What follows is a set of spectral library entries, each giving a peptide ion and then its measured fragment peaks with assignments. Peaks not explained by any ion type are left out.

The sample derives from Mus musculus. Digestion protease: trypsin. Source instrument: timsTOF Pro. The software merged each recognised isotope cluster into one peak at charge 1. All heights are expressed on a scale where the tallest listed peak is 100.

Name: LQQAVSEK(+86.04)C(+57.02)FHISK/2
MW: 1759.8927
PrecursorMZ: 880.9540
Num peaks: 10
370.206 3 b3
441.245 3 b4
484.288 1 y4
540.313 2 b5
791.386 1 y6
1005.513 2 y7
1134.560 1 y8
1221.596 4 y9
1519.754 3 y12
1760.899 100 parent
Conf.: 90%